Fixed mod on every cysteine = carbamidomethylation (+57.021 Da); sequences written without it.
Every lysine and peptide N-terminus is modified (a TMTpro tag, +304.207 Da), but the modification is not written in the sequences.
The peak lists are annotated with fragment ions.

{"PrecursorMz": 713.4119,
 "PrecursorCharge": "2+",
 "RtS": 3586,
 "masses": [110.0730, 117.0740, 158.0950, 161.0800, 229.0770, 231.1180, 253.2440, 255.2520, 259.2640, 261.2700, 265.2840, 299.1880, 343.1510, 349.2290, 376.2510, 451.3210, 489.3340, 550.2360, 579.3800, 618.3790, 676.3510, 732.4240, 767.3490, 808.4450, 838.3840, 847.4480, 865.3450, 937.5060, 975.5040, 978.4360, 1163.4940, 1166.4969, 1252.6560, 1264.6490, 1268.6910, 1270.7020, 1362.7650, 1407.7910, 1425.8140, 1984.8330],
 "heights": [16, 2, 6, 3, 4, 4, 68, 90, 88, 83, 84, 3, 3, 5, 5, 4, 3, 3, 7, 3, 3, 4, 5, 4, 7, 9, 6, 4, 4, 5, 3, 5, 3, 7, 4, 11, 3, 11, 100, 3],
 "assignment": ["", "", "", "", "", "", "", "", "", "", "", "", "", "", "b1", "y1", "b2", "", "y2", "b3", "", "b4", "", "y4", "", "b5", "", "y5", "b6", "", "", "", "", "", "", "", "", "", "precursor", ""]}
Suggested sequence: ALENDQK - 0.90
Modified residues: only the fixed ones | Chemical formula: C49[13C]14H106N12[15N]4O20 | Precursor error: -2.0 ppm | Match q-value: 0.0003 | Observed mass: 1424.809 Da | Residues the ladder does not order: none
Apparently also in the isolation window: ACACAHGMLAEDGASCR [z=3] - b4 (767.3490) | b5 (838.3840) | y8 (865.3450) | y9 (978.4360) | y11 (1166.4969)

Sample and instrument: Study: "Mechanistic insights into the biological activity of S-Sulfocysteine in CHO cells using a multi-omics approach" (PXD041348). This sample is of Cricetulus griseus origin. Conditions of this sample: run type: fraction series; strain: CHO-K1 GS; material: cells; extract: tryptic peptides, high pH reversed-phase fraction; fraction: fraction 2. Proteins were subjected to digestion with trypsin. For these measurements the instrument was timsTOF Pro.